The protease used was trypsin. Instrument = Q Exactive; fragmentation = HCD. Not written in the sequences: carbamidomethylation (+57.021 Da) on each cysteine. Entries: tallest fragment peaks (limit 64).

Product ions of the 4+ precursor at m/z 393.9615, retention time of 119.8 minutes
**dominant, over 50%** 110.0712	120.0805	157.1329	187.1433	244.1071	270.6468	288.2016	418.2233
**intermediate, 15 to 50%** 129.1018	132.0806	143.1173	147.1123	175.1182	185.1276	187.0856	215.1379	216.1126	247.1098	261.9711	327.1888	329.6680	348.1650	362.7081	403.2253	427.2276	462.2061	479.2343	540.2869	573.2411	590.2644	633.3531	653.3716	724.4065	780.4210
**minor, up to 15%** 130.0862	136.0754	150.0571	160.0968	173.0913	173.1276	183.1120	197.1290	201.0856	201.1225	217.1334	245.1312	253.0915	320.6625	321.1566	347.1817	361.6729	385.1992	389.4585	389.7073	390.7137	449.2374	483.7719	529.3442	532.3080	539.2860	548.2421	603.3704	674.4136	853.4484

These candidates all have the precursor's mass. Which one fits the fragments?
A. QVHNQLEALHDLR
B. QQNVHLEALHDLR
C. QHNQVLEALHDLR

Answer: A
Matched b and y ion counts: 14 for A, 12 for B and 12 for C.

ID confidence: 99%
Ion assignments:
110.0712,imm H
157.1329,internal-AL-CO
173.0913,internal-EA-CO
175.1182,y1
185.1276,internal-AL
201.0856,internal-EA
253.0915,internal-HD
270.6468,y4^2+
288.2016,y2
327.1888,y5^2+
347.1817,b3-H2O
348.1650,b3-NH3
362.7081,y6^2+
389.4585,parent-H2O^4+
389.7073,parent-NH3^4+
403.2253,y3
418.2233,y7-H2O^2+
427.2276,y7^2+
449.2374,y11^3+
462.2061,b4-NH3
479.2343,b4
483.7719,y8^2+
539.2860,y9-NH3^2+
540.2869,y4
590.2644,b5-NH3
653.3716,y5
724.4065,y6
853.4484,y7